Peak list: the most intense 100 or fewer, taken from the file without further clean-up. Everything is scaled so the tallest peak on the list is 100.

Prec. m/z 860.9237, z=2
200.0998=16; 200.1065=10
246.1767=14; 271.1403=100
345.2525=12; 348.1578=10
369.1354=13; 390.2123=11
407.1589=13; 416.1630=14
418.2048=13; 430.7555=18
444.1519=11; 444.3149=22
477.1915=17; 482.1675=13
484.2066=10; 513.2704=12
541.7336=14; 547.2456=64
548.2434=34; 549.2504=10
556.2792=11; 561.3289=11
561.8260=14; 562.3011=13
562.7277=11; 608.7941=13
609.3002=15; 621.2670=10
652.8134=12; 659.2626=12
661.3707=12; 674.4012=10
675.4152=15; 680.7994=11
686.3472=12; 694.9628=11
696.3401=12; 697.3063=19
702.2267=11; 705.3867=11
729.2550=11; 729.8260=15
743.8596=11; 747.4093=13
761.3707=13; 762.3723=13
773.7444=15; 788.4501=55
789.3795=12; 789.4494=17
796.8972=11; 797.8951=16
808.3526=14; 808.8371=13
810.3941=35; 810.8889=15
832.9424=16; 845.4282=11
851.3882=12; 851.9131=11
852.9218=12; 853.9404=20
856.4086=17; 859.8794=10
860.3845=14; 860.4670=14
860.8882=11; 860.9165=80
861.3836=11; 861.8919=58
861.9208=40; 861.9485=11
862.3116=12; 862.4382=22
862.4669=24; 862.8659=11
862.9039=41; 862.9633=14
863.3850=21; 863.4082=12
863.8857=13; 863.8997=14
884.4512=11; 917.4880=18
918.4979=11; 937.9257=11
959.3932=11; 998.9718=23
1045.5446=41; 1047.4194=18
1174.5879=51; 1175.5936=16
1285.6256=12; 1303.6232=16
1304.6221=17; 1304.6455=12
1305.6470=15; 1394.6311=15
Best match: [Carbamidomethyl]-AAAFEEQENETVVVK
Est. probability: 0.80
Other possibilities: anything else, 0.20
Labelled peaks: 200.0998: b2; 246.1767: y2; 271.1403: b3; 345.2525: y3; 390.2123: a4; 418.2048: b4; 444.3149: y4; 477.1915: int. AFEE; 547.2456: b5; 674.4012: y6; 761.3707: y13(2+); 788.4501: y7; 789.4494: y7 M+1; 796.8972: y14(2+); 851.9131: parent-H2O(2+); 860.9165: parent(2+); 917.4880: y8; 918.4979: y8 M+1; 1045.5446: y9; 1047.4194: b9; 1174.5879: y10; 1175.5936: y10 M+1; 1285.6256: y11-H2O; 1303.6232: y11; 1304.6221: y11 M+1

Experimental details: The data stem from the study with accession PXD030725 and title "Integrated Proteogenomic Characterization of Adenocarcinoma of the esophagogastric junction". Species: Homo sapiens. The sample: material: esophagogastric junction tissue. Enzyme used for proteolysis: trypsin. The instrument used was autoflex.